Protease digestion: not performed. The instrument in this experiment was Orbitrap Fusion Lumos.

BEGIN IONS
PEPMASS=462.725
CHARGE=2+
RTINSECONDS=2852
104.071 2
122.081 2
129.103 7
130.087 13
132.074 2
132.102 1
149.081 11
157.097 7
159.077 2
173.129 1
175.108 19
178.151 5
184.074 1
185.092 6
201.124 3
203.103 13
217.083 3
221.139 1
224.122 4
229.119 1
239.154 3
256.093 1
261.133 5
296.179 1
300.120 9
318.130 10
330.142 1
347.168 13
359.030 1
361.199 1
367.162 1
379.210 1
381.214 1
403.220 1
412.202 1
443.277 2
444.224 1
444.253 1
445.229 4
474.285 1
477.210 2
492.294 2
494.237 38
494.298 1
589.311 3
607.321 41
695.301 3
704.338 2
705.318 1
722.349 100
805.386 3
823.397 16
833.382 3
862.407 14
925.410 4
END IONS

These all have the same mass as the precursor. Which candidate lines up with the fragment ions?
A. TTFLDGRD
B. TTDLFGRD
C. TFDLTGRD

B
The matched b and y ions number 5 for A, 8 for B and 3 for C.

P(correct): 0.99
Annotated peaks: 175.108 a2 | 185.092 b2-H2O | 201.124 int. DL-CO | 203.103 b2 | 217.083 int. TD | 229.119 int. DL | 300.120 b3-H2O | 318.130 b3 | 330.142 y3-NH3 | 347.168 y3 | 361.199 int. FGR | 412.202 y7²⁺ | 474.285 int. LFGR | 477.210 y4-NH3 | 494.237 y4 | 589.311 y5-H2O | 607.321 y5 | 704.338 y6-H2O | 705.318 y6-NH3 | 722.349 y6 | 805.386 y7-H2O | 823.397 y7